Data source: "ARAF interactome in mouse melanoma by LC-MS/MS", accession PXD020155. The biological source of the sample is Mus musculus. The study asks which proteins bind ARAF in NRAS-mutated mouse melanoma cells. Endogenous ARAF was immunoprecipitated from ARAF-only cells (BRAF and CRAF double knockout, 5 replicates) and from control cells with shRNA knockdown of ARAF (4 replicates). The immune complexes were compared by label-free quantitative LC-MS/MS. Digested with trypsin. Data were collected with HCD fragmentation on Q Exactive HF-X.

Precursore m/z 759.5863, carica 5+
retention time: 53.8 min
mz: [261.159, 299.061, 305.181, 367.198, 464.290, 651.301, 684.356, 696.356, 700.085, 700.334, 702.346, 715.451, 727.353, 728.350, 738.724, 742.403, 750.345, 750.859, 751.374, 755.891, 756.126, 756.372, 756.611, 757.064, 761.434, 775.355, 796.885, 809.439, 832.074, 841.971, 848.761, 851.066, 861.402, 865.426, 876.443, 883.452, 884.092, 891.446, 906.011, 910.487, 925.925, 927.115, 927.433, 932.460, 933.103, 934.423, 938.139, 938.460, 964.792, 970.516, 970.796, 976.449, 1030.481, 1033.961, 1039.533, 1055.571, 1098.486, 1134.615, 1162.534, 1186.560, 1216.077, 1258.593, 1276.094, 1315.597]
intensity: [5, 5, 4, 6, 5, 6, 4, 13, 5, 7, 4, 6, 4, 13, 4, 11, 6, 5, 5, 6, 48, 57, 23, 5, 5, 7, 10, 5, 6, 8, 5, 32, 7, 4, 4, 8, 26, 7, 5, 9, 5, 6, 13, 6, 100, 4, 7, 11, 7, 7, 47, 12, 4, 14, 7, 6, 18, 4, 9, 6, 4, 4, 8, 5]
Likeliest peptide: TVGPTEVAQVGGADEDGTGLEQYPTEHKPSVIVTRR (very likely, 90%)
Mods: none
Calculated mass: 3792.8919 Da
Precursor error: +0.9 ppm
Bonds covered: 11 of 35
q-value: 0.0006
Protein match: Mitotic deacetylase associated SANT domain protein (Mideas, E9Q2I4)
Location: 527-562
Organism: Mus musculus
Residues whose order the peaks leave open: T1-V7, A8-Q9, G12-A13, D14-D16, G17-T18, G19-L20, Y23-K28, P29-R36
Identified fragments:
m/z 464.290: y8++
m/z 841.971: y14++
m/z 906.011: y15++
m/z 970.516: y16++
m/z 1055.571: y18++
m/z 1134.615: y20++
m/z 876.443: y23+++
m/z 938.139: y26+++
m/z 684.356: b7
m/z 883.452: b9
m/z 1039.533: b11
m/z 865.426: b9-H2O
Likely also present: TTEM[Oxidation]ETIYDLGTK (2+), giving y3 305.181, y6 696.356, y7 809.439, y8 910.487, y10 1186.560